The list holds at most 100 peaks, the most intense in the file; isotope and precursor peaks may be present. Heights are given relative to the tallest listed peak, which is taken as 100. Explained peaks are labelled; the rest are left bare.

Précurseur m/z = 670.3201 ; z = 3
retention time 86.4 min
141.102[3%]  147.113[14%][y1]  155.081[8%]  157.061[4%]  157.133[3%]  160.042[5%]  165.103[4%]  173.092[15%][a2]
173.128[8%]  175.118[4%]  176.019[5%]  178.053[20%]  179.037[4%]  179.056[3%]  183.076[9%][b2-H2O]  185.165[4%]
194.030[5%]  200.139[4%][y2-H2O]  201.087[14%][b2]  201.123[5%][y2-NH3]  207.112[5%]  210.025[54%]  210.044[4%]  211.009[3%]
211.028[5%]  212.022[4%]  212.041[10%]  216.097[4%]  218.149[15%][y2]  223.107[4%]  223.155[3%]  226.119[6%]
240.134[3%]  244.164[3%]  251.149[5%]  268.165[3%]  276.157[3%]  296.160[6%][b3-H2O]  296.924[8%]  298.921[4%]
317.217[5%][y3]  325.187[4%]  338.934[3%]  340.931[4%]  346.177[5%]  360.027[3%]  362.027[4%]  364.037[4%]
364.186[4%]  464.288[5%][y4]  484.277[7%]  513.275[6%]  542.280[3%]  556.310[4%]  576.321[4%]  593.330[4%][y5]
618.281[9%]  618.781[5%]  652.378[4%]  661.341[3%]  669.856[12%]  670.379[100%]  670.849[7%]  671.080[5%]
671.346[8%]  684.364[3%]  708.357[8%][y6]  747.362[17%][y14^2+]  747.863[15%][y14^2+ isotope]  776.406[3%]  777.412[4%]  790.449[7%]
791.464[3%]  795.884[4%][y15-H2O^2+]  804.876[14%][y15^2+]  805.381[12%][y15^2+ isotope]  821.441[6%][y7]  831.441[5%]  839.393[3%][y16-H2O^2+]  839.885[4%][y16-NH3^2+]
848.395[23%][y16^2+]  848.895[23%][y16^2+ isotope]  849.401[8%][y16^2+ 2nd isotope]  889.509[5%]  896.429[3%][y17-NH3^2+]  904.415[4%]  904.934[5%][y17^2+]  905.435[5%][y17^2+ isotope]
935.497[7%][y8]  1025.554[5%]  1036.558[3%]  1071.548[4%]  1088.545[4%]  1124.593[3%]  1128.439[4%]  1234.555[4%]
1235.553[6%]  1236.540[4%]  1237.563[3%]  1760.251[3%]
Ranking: {"EALSDGGNSDKNIDEFVAK": "99%"}
Mods: none
Calculated monoisotopic mass: 2007.9385 Da
Cleavages seen: 12 of 18
Neutral mass: 2007.938 Da

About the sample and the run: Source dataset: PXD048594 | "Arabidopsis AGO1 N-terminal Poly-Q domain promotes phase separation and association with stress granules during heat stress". Sampled organism(s): Arabidopsis thaliana. GFP-trap magnetic IP from ground seedlings, on-bead trypsin digestion, nanoLC-MS/MS on Q Exactive Plus with EASY-nanoLC 1000; Mascot and Proline spectral counts. Experimental condition: material: seedlings, GFP immunoprecipitate. The protein sample was treated with trypsin for digestion. Spectra from Q Exactive Plus.